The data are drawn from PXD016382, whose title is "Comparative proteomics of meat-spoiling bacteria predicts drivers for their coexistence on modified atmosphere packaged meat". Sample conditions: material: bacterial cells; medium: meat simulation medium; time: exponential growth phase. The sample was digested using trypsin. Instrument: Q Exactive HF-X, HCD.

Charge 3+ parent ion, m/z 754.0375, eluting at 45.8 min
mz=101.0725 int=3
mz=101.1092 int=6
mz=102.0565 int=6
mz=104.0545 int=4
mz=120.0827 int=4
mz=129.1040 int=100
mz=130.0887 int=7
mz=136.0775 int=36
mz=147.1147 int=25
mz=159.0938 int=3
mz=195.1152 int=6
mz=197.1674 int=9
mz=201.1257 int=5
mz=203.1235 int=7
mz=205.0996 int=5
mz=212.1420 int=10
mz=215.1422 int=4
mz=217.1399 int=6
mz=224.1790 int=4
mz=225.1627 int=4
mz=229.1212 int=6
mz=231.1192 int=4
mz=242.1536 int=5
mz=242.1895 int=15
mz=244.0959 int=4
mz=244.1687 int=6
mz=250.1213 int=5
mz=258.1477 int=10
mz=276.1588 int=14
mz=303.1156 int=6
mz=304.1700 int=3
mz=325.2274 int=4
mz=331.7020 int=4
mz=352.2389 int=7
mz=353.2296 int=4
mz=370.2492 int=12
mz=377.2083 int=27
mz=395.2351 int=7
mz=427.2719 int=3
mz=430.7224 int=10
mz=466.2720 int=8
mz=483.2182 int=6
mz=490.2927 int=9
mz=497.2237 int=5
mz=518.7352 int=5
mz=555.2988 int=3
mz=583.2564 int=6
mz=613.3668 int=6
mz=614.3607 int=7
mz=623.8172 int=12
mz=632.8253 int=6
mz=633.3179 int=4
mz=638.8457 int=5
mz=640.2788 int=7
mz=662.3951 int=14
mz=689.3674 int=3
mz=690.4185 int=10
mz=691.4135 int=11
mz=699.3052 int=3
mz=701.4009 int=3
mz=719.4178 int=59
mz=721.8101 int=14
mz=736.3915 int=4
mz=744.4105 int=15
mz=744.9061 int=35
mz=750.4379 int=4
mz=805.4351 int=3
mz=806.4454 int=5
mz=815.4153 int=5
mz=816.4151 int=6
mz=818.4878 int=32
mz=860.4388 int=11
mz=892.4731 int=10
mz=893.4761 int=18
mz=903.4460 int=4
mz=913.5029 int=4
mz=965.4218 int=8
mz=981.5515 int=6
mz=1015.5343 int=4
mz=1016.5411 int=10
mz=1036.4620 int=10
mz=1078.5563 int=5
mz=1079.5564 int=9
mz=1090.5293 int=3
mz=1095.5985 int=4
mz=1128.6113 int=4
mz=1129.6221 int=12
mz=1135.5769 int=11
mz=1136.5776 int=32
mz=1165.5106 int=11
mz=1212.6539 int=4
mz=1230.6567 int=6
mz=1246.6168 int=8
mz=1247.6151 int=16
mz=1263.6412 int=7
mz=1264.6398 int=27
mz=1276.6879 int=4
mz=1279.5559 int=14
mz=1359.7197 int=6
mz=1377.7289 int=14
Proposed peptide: MIDHPQQDAENYVGPVATFK
Certainty: 0.99
Elemental formula: C100H150N26O32S
Error: +12.2 ppm
Explained intensity: 42%
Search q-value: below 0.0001
Marked peaks: 147.11 y1 | 395.24 y3 | 466.27 y4 | 662.40 y6 | 331.70 y6²⁺ | 719.42 y7 | 818.49 y8 | 981.55 y9 | 1095.60 y10 | 497.22 b4 | 965.42 b8 | 483.22 b8²⁺ | 1036.46 b9 | 518.74 b9²⁺ | 1165.51 b10 | 583.26 b10²⁺ | 1279.56 b11 | 640.28 b11²⁺ | 721.81 b12²⁺ | 129.10 y1-H2O | 130.09 y1-NH3 | 701.40 y7-H2O | 217.14 a2 | 101.07 Imm-Q | 101.11 Imm-K | 102.06 Imm-E | 104.05 Imm-M | 120.08 Imm-F | 136.08 Imm-Y